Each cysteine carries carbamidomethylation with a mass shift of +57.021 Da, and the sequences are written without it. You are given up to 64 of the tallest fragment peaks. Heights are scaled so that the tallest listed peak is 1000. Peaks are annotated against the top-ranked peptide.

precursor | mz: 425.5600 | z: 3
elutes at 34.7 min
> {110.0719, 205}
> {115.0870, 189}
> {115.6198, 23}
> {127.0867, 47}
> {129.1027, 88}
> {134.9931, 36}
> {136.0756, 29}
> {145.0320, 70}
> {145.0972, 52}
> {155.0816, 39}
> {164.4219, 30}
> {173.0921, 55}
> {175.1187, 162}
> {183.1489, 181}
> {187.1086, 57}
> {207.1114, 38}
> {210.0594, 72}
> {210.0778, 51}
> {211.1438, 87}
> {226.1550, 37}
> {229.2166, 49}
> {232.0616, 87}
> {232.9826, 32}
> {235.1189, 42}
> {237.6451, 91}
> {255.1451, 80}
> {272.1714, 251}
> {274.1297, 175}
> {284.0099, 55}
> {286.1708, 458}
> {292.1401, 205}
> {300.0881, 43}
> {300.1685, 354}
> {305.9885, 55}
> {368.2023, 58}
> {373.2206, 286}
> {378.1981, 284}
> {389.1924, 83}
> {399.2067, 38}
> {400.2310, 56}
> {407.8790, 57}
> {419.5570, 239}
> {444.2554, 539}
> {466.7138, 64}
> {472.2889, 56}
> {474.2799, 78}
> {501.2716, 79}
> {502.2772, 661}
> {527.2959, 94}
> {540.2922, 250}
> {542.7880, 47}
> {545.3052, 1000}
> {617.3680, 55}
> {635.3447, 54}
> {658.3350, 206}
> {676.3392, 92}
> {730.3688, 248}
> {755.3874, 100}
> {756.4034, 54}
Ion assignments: imm H = 110.0719; a2 = 127.0867; int. TA-28 = 145.0972; b2 = 155.0816; int. TA = 173.0921; y1 = 175.1187; int. PL-28 = 183.1489; int. PL = 211.1438; int. PH = 235.1189; y2-17 = 255.1451; y2 = 272.1714; b3-18 = 274.1297; b3 = 292.1401; b6^2 = 300.1685; y3 = 373.2206; y7-18^2 = 378.1981; b4 = 389.1924; precursor-18^3 = 419.5570; y4 = 444.2554; a5 = 474.2799; b5 = 502.2772; y5-18 = 527.2959; y5 = 545.3052; y6-18 = 658.3350; y6 = 676.3392; b7 = 730.3688; y7-18 = 755.3874
Putative IDs: {"GPHPLPMTATPR": "confident"}
Modifications: none; Molecular formula: C56H91N17O15S; Intensity explained: 70%; Bond coverage: 10 of 11; From protein: Zinc finger and BTB domain-containing protein 9 (ZBTB9, Q96C00); Organism: Homo sapiens; Precursor neutral mass: 1273.658 Da; Order taken from the database: G1-P2

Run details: The biological source of the sample is Homo sapiens. The experiment used HCD for fragmentation.